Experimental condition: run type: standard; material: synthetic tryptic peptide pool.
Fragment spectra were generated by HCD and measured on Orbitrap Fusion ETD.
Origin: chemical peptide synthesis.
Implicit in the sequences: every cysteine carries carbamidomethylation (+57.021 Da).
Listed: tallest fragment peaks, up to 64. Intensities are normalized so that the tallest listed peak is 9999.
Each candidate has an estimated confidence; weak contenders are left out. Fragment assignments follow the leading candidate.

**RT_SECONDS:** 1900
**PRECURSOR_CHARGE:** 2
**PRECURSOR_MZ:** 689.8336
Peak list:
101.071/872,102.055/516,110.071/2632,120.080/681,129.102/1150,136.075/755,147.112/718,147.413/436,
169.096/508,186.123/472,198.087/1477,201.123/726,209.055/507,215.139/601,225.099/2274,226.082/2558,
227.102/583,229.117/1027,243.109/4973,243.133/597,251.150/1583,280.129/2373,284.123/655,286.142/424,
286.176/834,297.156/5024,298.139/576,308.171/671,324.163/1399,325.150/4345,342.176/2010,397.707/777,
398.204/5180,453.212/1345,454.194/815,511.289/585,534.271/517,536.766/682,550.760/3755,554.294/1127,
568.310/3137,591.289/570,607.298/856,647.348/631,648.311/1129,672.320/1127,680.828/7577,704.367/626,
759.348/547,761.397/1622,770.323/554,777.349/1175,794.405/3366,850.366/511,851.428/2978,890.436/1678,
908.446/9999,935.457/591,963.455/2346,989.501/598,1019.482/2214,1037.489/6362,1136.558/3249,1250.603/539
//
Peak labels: 101.071 [a1], 102.055 [Imm-E], 110.071 [Imm-H], 201.123 [internal VE-CO], 225.099 [b2-H2O], 226.082 [b2-NH3], 227.102 [internal PE], 229.117 [internal VE], 243.109 [b2], 243.133 [y2-H2O], 251.150 [internal LH], 284.123 [internal GPE], 286.142 [internal VEG], 308.171 [internal GLH], 324.163 [b3-H2O], 325.150 [b3-NH3], 342.176 [b3], 397.707 [y7++], 398.204 [y3], 453.212 [b4-H2O], 454.194 [b4-NH3], 511.289 [y4], 534.271 [internal PEGLH], 550.760 [b11-H2O++], 568.310 [y5], 607.298 [b12-H2O++], 647.348 [internal PEGLHL], 680.828 [precursor-H2O++], 794.405 [y7], 850.366 [b9-H2O], 851.428 [y8], 890.436 [y9-H2O], 908.446 [y9], 963.455 [b10-H2O], 1019.482 [y10-H2O], 1037.489 [y10], 1136.558 [y11], 1250.603 [y12]
Proposed sequence: QNVEGGPEGLHLE
How sure: near certain
PTMs: none
Chemical formula: C58H91N17O22
Calculated mass: 1377.6525 Da
Precursor mass error: +0.1 ppm
Cleavages seen: 9 of 12
Precursor neutral mass: 1377.653 Da
Termini: one end was not made by the enzyme